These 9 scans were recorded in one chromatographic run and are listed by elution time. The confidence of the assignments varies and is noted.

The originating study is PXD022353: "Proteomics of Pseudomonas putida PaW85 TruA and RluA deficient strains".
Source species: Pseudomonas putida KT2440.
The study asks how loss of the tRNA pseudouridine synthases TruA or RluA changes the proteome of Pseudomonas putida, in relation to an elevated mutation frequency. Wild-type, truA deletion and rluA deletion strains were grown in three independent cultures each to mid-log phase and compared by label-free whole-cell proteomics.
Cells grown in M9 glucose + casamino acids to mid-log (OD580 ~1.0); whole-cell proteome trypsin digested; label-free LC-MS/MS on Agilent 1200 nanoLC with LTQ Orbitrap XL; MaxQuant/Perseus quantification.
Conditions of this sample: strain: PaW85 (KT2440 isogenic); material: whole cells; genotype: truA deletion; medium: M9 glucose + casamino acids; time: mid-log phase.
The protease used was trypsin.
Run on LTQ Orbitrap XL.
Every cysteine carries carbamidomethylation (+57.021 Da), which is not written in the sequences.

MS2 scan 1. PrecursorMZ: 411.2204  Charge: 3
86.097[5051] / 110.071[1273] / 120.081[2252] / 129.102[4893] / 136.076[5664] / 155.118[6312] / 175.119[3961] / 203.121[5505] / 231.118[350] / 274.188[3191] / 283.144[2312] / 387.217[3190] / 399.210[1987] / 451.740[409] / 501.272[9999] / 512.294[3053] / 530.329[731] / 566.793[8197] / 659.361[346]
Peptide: VMVEVRDEVR
Certainty: secure
Other candidates: none
PTMs: none
Molecular formula: C51H90N16O17S
Calculated mass: 1230.6391 Da
Precursor mass error: +0.3 ppm
Intensity explained: 51%
From protein: Cytosine deaminase / isoguanine deaminase (codA, Q88I13)
Residues: 131-140
Precursor neutral mass: 1230.639 Da
What each peak is: 175.12 y1 | 203.12 a2 | 231.12 b2 | 274.19 y2 | 387.22 y6++ | 451.74 y7++ | 501.27 y8++ | 566.79 y9++

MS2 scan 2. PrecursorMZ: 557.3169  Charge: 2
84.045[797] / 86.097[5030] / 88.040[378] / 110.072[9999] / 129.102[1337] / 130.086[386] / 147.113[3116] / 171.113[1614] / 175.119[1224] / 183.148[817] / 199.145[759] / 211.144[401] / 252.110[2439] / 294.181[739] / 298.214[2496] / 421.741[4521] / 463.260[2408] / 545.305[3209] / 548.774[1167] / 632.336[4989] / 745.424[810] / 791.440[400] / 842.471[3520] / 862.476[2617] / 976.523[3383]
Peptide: IGTPLSPTATR
Certainty: secure
Other candidates: none
PTMs: none
Molecular formula: C48H84N14O16
Calculated mass: 1112.6190 Da
Precursor mass error: +0.2 ppm
Intensity explained: 49%
From protein: Formate-dependent phosphoribosylglycinamide formyltransferase (purT, Q88MW1)
Residues: 4-14
Precursor neutral mass: 1112.619 Da
What each peak is: 86.10 imm. L/I | 171.11 b2 | 175.12 y1 | 183.15 int PL-CO | 211.14 int PL | 421.74 y8++ | 463.26 y9-H2O++ | 545.31 y5 | 632.34 y6 | 745.42 y7 | 842.47 y8

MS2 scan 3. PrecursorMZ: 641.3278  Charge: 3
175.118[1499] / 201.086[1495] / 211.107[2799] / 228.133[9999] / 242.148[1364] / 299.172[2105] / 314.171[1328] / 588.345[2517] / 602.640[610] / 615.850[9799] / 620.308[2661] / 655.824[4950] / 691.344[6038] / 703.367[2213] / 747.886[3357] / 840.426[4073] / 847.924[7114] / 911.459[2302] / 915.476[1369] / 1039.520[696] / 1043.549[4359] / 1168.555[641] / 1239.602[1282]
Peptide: VQAELAAAEQAHDGTALAR
Certainty: secure
Other candidates: none
PTMs: none
Molecular formula: C80H132N26O29
Calculated mass: 1920.9654 Da
Precursor mass error: -2.0 ppm
Intensity explained: 77%
From protein: Probable ATP-binding protein YheS (yheS, Q88RD6)
Residues: 94-112
Precursor neutral mass: 1920.962 Da
What each peak is: 175.12 y1 | 201.09 int AE | 211.11 b2-NH3 | 228.13 b2 | 299.17 b3 | 314.17 int AEL | 588.35 y6 | 620.31 y12++ | 655.82 y13++ | 691.34 y14++ | 703.37 y7 | 747.89 y15++ | 840.43 y8 | 847.92 y17++ | 911.46 y9 | 1039.52 y10 | 1168.56 y11 | 1239.60 y12

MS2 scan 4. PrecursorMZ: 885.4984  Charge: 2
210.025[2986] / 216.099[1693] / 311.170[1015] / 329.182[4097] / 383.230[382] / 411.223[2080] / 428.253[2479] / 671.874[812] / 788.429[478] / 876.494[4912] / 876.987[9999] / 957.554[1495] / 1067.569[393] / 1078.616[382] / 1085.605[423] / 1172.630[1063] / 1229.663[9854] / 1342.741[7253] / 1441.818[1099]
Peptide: QSLVLGSQAQVENLRK
Certainty: probable
Other candidates: none
PTMs: none
Molecular formula: C75H132N24O25
Calculated mass: 1768.9795 Da
Precursor mass error: +1.5 ppm
Intensity explained: 91%
From protein: GTP pyrophosphokinase (relA, Q88MB8)
Residues: 133-148
Precursor neutral mass: 1768.982 Da
What each peak is: 216.10 b2 | 311.17 b3-H2O | 329.18 b3 | 411.22 b4-NH3 | 428.25 b4 | 671.87 y12++ | 876.49 p-H2O++ | 876.99 p-NH3++ | 957.55 y8 | 1085.61 y9 | 1172.63 y10 | 1229.66 y11 | 1342.74 y12 | 1441.82 y13

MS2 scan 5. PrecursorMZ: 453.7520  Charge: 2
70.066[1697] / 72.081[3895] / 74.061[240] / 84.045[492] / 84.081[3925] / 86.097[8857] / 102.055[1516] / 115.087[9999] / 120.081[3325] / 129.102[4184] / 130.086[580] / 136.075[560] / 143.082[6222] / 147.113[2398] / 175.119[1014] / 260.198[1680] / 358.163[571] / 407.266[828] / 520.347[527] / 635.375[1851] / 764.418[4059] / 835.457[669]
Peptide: AAEDLFLK
Certainty: secure
Other candidates: none
PTMs: none
Molecular formula: C42H67N9O13
Calculated mass: 905.4858 Da
Precursor mass error: +4.0 ppm
Intensity explained: 87%
From protein: Spermidine/putrescine ABC transporter-periplasmic subunit (spuD, Q88CJ9)
Residues: 204-211
Precursor neutral mass: 905.489 Da
What each peak is: 84.05 imm. E-H2O | 84.08 imm. K-NH3 | 86.10 imm. L/I | 102.06 imm. E | 115.09 a2 | 120.08 imm. F | 129.10 y1-H2O | 130.09 y1-NH3 | 143.08 b2 | 147.11 y1 | 260.20 y2 | 358.16 int EDL | 407.27 y3 | 520.35 y4 | 635.38 y5 | 764.42 y6 | 835.46 y7

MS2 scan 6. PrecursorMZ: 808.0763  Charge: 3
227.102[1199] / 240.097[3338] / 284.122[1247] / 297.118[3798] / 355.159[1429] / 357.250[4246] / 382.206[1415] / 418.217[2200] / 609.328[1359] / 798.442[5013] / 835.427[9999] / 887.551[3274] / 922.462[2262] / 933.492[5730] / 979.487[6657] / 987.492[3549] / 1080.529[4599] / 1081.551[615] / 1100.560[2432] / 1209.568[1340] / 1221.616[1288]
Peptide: IDEEMGKLAILETGSPEYAVTR
Certainty: uncertain
Other candidates: LDEEMGKLAILETGSPEYAVTR [uncertain]
Leucine and isoleucine cannot be told apart here.
Precursor neutral mass: 2421.207 Da
What each peak is for the leading candidate: 227.10 int PE | 418.22 y7++ | 609.33 y5 | 835.43 y7 | 922.46 y8 | 979.49 y9 | 987.49 b9 | 1080.53 y10 | 1100.56 b10 | 1209.57 y11

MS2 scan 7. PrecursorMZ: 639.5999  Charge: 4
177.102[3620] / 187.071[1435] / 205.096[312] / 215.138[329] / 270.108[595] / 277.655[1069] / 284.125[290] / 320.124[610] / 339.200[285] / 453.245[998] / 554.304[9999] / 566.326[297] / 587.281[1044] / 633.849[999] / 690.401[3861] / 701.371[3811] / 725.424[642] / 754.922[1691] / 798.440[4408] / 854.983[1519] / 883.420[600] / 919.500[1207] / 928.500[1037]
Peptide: GFDATIIELSEGEVAGIKGATVHIK
Certainty: probable
Other candidates: none
PTMs: none
Molecular formula: C114H187N29O37
Calculated mass: 2554.3643 Da
Precursor mass error: +2.4 ppm
Intensity explained: 51%
From protein: Peptide chain release factor 2 (prfB, A0A140FW22)
Residues: 159-183
Precursor neutral mass: 2554.370 Da
What each peak is: 177.10 a2 | 187.07 int DA | 205.10 b2 | 215.14 int TI | 320.12 b3 | 587.28 b6-H2O | 690.40 y14++ | 725.42 y7 | 754.92 y15++ | 798.44 y16++ | 854.98 y17++ | 919.50 y18++

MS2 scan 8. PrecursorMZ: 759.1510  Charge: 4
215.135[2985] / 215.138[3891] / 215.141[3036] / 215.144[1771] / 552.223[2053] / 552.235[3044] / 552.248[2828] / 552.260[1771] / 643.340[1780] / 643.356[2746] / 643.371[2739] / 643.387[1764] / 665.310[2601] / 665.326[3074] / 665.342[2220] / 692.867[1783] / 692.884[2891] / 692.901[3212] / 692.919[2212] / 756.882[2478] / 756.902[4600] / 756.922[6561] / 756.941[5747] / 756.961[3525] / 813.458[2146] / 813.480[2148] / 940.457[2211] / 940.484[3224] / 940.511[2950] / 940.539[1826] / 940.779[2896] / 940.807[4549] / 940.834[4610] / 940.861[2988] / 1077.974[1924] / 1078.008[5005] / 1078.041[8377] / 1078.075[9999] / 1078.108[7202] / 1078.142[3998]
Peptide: TLIEDGHIPDDTTIQVLTQAREDLIAR
Certainty: uncertain
Other candidates: none
Precursor neutral mass: 3032.575 Da
What each peak is: 215.14 b2 | 643.37 y11++ | 692.90 y12++ | 756.92 y13++ | 813.48 y14++ | 940.48 y25+++ | 1078.08 y19++

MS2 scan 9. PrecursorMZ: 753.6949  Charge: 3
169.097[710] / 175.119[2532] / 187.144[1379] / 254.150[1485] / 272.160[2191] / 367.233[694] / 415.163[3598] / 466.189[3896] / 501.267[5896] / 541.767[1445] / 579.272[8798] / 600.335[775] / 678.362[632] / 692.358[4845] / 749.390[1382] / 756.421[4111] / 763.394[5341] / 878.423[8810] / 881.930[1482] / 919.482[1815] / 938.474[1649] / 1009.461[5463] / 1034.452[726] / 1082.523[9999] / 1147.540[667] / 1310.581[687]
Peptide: LQDLHAAFADPAMDAILCMR
Certainty: secure
Other candidates: none
PTMs: only the fixed ones
Molecular formula: C97H155N27O29S3
Calculated mass: 2258.0646 Da
Precursor mass error: -0.8 ppm
Intensity explained: 71%
From protein: Muramoyltetrapeptide carboxypeptidase (PP_4799, Q88DM6)
Residues: 69-88
Precursor neutral mass: 2258.063 Da
What each peak is: 169.10 int PA | 175.12 y1 | 415.16 int DPAM | 466.19 y3 | 541.77 b10++ | 579.27 y4 | 678.36 b6 | 692.36 y5 | 749.39 b7 | 763.39 y6 | 878.42 y7 | 1009.46 y8 | 1082.52 b10